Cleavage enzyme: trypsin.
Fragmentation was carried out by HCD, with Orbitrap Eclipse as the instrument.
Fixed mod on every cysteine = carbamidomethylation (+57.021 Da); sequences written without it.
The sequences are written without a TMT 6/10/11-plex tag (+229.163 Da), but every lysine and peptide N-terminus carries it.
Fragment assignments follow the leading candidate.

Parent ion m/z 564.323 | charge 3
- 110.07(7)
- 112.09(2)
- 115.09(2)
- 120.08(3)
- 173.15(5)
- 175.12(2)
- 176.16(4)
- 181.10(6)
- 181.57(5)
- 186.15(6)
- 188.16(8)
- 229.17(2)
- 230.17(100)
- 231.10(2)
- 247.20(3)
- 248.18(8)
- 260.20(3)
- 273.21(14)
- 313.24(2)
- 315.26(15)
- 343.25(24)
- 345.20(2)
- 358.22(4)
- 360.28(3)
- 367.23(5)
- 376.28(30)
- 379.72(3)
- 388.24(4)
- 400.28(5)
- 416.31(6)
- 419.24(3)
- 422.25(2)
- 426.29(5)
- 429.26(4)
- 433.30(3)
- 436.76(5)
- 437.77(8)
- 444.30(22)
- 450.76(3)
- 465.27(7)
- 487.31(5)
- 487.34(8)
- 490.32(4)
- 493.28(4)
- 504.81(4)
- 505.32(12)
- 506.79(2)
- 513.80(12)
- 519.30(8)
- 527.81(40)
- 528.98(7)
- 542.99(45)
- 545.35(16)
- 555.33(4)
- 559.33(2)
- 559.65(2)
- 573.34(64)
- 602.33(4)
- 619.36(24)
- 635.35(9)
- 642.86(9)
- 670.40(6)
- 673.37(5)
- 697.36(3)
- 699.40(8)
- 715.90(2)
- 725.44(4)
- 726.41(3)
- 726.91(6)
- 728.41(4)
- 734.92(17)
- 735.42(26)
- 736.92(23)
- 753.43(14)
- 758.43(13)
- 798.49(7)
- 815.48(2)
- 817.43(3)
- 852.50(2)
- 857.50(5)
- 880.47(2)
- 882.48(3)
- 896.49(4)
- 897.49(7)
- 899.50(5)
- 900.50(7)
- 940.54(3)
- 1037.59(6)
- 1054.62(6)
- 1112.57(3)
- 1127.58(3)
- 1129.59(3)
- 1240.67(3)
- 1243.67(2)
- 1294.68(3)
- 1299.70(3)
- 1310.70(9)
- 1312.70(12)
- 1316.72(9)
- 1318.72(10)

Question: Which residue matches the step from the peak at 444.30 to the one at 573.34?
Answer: The difference is 129.04, which corresponds to glutamate (E), residue mass 129.04.

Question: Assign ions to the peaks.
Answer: 230.17 = cleaved tag; 573.34 = b3; 542.99 = prec-CH4SO³⁺; 376.28 = y1; 343.25 = b1; 619.36 = y3; 444.30 = b2; 545.35 = a3; 315.26 = a1; 753.43 = b5-CH4SO; 758.43 = y4-NH3; 505.32 = y2; 437.77 = y5²⁺; 1054.62 = y7-CH4SO; 670.40 = b4; 416.31 = a2; 487.31 = y2-H2O; 426.29 = b2-H2O; 857.50 = y5-NH3; 429.26 = y5-NH3²⁺; 602.33 = y3-NH3; 388.24 = y4²⁺; 555.33 = b3-H2O; 379.72 = y4-NH3²⁺; 817.43 = b5; 112.09 = imm. R-NH3; 852.50 = b6-CH4SO

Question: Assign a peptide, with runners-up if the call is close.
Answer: LTEPM[Oxidation]VRNEK (firm)

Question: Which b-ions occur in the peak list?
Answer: b1, b2, b3, b4 and b5.

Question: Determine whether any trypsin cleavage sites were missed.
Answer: Total missed: 1 (after R7).

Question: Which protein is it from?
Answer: NADH-ubiquinone oxidoreductase 75 kDa subunit, mitochondrial (Ndufs1, Q91VD9), residues 302 to 311.